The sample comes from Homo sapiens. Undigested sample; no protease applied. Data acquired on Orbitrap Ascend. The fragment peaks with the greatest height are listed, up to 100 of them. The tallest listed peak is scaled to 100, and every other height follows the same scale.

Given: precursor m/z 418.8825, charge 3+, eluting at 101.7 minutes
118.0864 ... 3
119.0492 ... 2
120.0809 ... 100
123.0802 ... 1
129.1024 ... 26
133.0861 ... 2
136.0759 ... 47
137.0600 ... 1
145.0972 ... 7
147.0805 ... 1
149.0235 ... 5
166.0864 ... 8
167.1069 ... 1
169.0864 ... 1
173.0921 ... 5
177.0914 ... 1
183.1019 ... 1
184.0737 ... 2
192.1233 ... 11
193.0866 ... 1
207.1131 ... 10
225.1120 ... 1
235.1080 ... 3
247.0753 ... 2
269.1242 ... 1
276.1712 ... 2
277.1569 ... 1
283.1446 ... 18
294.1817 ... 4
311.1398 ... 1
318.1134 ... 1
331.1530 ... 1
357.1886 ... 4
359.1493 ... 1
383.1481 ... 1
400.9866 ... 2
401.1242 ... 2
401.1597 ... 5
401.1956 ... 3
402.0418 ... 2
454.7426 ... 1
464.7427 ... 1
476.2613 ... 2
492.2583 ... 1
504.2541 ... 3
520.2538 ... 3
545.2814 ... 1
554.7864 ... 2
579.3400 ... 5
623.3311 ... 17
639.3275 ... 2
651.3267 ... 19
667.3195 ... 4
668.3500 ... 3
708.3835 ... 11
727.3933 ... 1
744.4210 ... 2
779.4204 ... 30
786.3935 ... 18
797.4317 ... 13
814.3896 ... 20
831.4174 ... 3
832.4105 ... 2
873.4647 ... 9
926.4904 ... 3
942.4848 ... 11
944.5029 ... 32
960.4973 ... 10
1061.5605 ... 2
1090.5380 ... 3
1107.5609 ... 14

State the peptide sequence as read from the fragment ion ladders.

Precursor m/z = 418.8825, charge = 3+, neutral mass = 1253.626 Da.

y series from the C-terminal end, starting value H2O + H+ (19.018):
y1 166.0864: +147.0686 = F
y2 294.1817: +128.0953 = K
y ion 744.4210: +450.2393 = a gap, not read here
y ion 873.4647: +129.0437 = E
y ion 944.5029: +71.0382 = A
y ion 1107.5609: +163.0580 = Y
The gap from the last y ion to the whole peptide (MH+) is 147.07, which corresponds to F

b ladder, starting at 1.007 for a proton, read from the N-terminus:
b2 311.1398: +310.1325 = maybe F + Y; order not shown
b ion 667.3195: +356.1797 = a gap, not read here
b ion 814.3896: +147.0701 = F
From the last b ion to the whole peptide (MH+ - H2O): 422.23 = a gap, not read here

Across the two ladders, b 667.3195 to the complement of y 744.4210: 156.10 = R
Across the two ladders, b 814.3896 to the complement of y 294.1817: 147.07 = F

Calculated mass 1253.623 Da; matched peptide FYAERFFKF.

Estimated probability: 99%
Fragment matches: Imm-F at 120.0809, Imm-Y at 136.0759, y7 at 944.5029, b6 at 814.3896, a6 at 786.3935, a2 at 283.1446, y8 at 1107.5609, internal YA-CO at 207.1131, y6 at 873.4647, y1 at 166.0864, internal RFFK at 579.3400, y2 at 294.1817, b5 at 667.3195, internal AER at 357.1886, internal AERF at 504.2541, internal YAER at 520.2538, y7-H2O at 926.4904, y8-NH3 at 1090.5380, internal YA at 235.1080, a5 at 639.3275, y2-H2O at 276.1712, y5 at 744.4210, b8 2+ at 545.2814, b2 at 311.1398, y2-NH3 at 277.1569, y5-NH3 at 727.3933